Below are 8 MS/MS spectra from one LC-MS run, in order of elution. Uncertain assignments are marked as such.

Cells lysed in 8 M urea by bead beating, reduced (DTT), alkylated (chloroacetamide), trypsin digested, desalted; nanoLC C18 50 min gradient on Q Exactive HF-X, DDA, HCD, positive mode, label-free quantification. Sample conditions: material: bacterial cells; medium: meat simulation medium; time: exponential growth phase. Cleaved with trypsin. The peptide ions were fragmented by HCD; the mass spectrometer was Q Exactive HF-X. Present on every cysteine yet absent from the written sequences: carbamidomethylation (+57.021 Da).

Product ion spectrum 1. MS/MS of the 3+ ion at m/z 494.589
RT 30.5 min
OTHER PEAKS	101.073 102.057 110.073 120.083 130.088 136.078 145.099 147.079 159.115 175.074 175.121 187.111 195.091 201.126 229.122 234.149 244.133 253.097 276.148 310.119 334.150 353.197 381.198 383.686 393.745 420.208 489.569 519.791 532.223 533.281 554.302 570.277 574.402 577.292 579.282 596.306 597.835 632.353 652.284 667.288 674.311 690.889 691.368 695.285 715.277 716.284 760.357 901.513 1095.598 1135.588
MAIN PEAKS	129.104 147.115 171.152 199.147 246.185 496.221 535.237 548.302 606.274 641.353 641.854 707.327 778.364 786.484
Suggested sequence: VELHCHLDGSVSK selected as M+1 0.75
Measured neutral mass: 1480.745 Da (M+1 peak)
Identified fragments: imm. E 102.057, imm. H 110.073, y1-H2O 129.104, y1-NH3 130.088, y1 147.115, a2 201.126, b2 229.122, y2 234.149, y7^2+ 353.197, y10^2+ 570.277

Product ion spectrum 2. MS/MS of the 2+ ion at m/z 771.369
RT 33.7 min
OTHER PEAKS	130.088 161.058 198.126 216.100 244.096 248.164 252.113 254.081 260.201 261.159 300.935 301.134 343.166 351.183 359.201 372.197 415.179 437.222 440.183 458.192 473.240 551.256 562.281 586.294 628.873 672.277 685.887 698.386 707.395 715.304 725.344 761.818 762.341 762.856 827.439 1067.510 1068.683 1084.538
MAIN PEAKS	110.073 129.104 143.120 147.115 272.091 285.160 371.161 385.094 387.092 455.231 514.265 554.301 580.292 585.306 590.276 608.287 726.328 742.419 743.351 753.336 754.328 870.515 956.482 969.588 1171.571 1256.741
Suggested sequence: (+27.99)-DQVSQEEIAHETK 0.80
Measured neutral mass: 1540.723 Da
Identified fragments: imm. H 110.073, y1-H2O 129.104, y1-NH3 130.088, y1 147.115, a2 244.096, y2 248.164, b2-H2O 254.081, b2 272.091, a3 343.166, y3-H2O 359.201, b3 371.161, b4-H2O 440.183, b4 458.192, y4 514.265, y5 585.306, y10^2+ 586.294, y6 698.386, b6 715.304, p-NH3^2+ 762.856, y7 827.439, y8 956.482, y9-NH3 1067.510, y9 1084.538, y10 1171.571

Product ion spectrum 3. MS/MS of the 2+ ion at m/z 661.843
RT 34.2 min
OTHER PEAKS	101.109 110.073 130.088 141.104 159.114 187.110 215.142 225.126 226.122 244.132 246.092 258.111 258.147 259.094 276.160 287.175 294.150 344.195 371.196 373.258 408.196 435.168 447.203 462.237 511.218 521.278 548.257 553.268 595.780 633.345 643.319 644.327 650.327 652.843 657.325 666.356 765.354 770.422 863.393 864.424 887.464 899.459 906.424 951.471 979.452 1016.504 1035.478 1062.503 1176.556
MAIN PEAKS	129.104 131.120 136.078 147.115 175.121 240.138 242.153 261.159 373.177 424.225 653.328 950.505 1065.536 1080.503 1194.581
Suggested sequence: KEN(+0.98)GNLLEYNK 0.99
PTMs: deamidation on N3; Theoretical neutral mass: 1321.6514 Da; Measured neutral mass: 1321.671 Da
Identified fragments: a1 101.109, y1-H2O 129.104, y1-NH3 130.088, imm. Y 136.078, y1 147.115, b2-H2O 240.138, y2-NH3 244.132, b2 258.147, y2 261.159, b3 373.177, y3 424.225, y4 553.268, p-H2O^2+ 652.843, p-NH3^2+ 653.328, b6 657.325, y5 666.356, b8 899.459, y8 950.505, y9 1065.536, y10 1194.581

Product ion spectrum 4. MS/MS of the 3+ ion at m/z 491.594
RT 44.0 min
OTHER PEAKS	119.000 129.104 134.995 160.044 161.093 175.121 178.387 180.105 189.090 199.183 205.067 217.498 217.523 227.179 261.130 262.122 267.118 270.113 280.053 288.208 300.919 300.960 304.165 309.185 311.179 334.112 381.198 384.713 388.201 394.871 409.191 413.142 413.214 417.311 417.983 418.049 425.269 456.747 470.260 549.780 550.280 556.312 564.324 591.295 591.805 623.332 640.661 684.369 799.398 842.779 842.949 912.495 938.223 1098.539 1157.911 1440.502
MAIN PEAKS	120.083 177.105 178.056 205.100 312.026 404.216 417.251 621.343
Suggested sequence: ILM(+15.99)GELDQMHLR selected as M+1 0.90
PTMs: oxidation on M3; Theoretical neutral mass: 1470.7323 Da; Measured neutral mass: 1471.760 Da (M+1 peak)
Identified fragments: y1 175.121, a2 199.183, b2 227.179, y2 288.208, y3 425.269, y7^2+ 456.747, y9^2+ 549.780, y9^2+ isotope 550.280, y4 556.312, y5 684.369, y6 799.398, y7 912.495, y9 1098.539

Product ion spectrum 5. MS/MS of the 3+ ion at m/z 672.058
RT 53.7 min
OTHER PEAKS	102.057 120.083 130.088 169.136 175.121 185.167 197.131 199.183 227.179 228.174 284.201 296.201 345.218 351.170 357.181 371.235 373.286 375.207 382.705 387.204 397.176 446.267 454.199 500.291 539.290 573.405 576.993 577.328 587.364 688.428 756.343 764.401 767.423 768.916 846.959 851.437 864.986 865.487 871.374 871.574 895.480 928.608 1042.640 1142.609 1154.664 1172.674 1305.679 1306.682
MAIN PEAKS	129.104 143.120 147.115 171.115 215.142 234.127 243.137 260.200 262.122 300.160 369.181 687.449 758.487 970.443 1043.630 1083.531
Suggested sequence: AVLPVVKYPDEILETPTK selected as M+2 0.90
PTMs: none; Theoretical neutral mass: 2011.1241 Da; From protein: Peptide deformylase (def, A0AAW8RDC9); Location: 2-19; Measured neutral mass: 2013.152 Da (M+2 peak)
Identified fragments: imm. E 102.057, y1-H2O 129.104, y1-NH3 130.088, a2 143.120, y1 147.115, b2 171.115, b3 284.201, int. PVV 296.201, int. TPT 300.160, y3 345.218, y4 446.267, y15^3+ 576.993, y15^3+ isotope 577.328, int. PVVKY 587.364, y15^2+ 864.986, y15^2+ isotope 865.487, y10 1142.609, y11 1305.679, y11 isotope 1306.682

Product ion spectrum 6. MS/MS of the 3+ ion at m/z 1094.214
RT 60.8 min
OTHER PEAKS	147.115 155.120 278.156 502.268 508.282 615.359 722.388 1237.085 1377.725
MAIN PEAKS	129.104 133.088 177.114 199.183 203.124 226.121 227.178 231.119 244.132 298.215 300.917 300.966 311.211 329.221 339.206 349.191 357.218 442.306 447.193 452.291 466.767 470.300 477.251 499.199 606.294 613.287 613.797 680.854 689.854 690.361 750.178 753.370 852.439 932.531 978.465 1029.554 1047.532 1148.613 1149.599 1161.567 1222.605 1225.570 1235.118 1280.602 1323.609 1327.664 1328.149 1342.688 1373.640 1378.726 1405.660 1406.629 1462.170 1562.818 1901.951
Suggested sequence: AATILYSSFDVIKEQTGN(+0.98)DPM(+15.99)EVFEQAMK selected as M+1 0.60; AATILYSSFDVIKEQ(+0.98)TGNDPM(+15.99)EVFEQAMK selected as M+1 0.20; AATILYSSFDVIKEQTGNDPM(+15.99)EVFEQAMK selected as M+2 0.10
Either deamidation, or the instrument picked a heavier isotope.
From protein: Small ribosomal subunit protein uS7 (rpsG, A0A2R7ZTN1); Location: 39-67; Measured neutral mass: 3279.620 Da (M+1 peak)
Identified fragments, assuming the first: y1-H2O 129.104, y1 147.115, b3-H2O 226.121, b3 244.132, y2 278.156, a4 329.221, b4-H2O 339.206, y3 349.191, b4 357.218, a5 442.306, b5-H2O 452.291, b5 470.300, y4 477.251, y5 606.294, y10^2+ 613.287, b6-H2O 615.359, y6 753.370, y7 852.439, y10-CH4SO 1161.567, y10 1225.570, y21^2+ 1237.085, y22^2+ 1280.602, y24-CH4SO^2+ 1373.640, y24^2+ 1405.660, y25^2+ 1462.170

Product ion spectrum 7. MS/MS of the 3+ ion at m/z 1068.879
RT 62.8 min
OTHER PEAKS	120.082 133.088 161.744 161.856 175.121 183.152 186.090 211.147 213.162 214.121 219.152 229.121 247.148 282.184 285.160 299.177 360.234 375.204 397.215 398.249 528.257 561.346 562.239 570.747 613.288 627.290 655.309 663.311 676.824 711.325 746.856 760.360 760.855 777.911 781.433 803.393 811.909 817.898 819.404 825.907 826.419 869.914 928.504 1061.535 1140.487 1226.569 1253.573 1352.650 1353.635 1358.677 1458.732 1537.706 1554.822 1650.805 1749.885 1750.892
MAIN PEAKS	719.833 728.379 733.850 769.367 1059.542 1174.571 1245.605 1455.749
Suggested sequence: VEGMEAHGNSQIVNAIVPLAN(+0.98)MFGYATTLR 0.99
PTMs: deamidation on N21; Theoretical neutral mass: 3203.5744 Da; Measured neutral mass: 3203.615 Da
Identified fragments: imm. F 120.082, y1 175.121, int. PL-CO 183.152, int. NA 186.090, int. PL 211.147, int. IV 213.162, int. VN 214.121, b2 229.121, int. PLA 282.184, int. VNA 285.160, int. NAI 299.177, int. PLAN(+0.98) 397.215, int. PLAN(+0.98)M 528.257, y5 561.346, b11-NH3^2+ 562.239, b11^2+ 570.747, b12^2+ 627.290, b13^2+ 676.824, y13^2+ 728.379, b14^2+ 733.850, b15-H2O^2+ 760.360, b15-NH3^2+ 760.855, b15^2+ 769.367, y14^2+ 777.911, y7 781.433, b16^2+ 825.907, y8 928.504, y9 1059.542, b11 1140.487, y10 1174.571, y11 1245.605, b12 1253.573, b13 1352.650, y13 1455.749, y14 1554.822, b16 1650.805, b17 1749.885, b17 isotope 1750.892

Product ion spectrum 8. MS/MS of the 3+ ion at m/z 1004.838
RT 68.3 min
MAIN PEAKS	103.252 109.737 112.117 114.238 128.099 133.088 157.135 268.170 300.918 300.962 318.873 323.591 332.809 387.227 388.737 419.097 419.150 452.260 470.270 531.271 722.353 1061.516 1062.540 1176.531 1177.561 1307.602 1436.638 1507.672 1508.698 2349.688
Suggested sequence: ATITTP(+15.99)NLFEASQLAEMDPLETVEDMK selected as M+2 0.90
PTMs: oxidation on P6; Theoretical neutral mass: 3009.4199 Da; From protein: pyridoxal kinase (thiD, A0A2R8A3N0); Location: 135-161; Measured neutral mass: 3011.492 Da (M+2 peak)
Identified fragments: b3-H2O 268.170, b4 387.227, b5-H2O 470.270, y9^2+ 531.271, y6 722.353, y9 1061.516, y10 1176.531, y11 1307.602, y12 1436.638, y13 1507.672